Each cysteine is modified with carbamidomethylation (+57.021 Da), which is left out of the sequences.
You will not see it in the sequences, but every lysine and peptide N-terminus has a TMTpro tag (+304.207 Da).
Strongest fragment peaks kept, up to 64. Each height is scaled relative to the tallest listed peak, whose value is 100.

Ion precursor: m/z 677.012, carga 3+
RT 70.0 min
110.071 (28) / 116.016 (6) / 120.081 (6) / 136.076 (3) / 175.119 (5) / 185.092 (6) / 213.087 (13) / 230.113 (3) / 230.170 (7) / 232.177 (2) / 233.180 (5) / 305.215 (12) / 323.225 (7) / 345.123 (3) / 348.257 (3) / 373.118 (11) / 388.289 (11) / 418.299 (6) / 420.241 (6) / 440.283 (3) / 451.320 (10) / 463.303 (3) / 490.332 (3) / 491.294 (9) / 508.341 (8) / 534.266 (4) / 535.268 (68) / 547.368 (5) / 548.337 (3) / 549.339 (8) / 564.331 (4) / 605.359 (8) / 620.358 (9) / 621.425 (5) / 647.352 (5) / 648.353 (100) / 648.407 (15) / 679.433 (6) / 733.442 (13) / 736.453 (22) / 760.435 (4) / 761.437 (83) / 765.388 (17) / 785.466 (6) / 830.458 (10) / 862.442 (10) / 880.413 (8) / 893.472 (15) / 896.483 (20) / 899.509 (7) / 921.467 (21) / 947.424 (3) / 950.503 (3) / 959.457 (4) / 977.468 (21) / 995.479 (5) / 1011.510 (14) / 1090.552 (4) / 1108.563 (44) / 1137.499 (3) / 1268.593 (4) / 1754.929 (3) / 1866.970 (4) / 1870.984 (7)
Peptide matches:
1. DDILCPDCGKDI, probability 0.99
Modifications: only the fixed ones; Elemental formula: C73[13C]14H143N17[15N]4O29S2; Theoretical neutral mass: 2028.0153 Da; Backbone bonds with an ion: 9 of 11; From protein: Four and a half LIM domains protein 2 (Fhl2, O35115); Location: 268-279; Protein's organism: Rattus norvegicus; Measured neutral mass: 2028.014 Da; Residues the ladder does not order: K10-I12
Fragment ions: 185.09 = internal PD-CO, 213.09 = internal PD, 305.22 = tag ion, 373.12 = internal CPD, 420.24 = b1+, 490.33 = internal GK, 535.27 = b2+, 548.34 = internal KD, 605.36 = internal GKD, 620.36 = a3+, 648.35 = b3+, 679.43 = y3+, 733.44 = a4+, 736.45 = y4+, 761.44 = b4+, 765.39 = internal DCGK, 862.44 = internal PDCGK, 893.47 = a5+, 896.48 = y5+, 921.47 = b5+, 977.47 = internal PDCGKD, 1011.51 = y6+, 1090.55 = y7-H2O+, 1108.56 = y7+, 1268.59 = y8+

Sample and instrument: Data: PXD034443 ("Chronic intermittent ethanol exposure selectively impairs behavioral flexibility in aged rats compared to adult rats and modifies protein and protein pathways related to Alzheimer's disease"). Material from Rattus norvegicus was analysed. Cleaved with trypsin. Mass spectrometer: Q Exactive HF.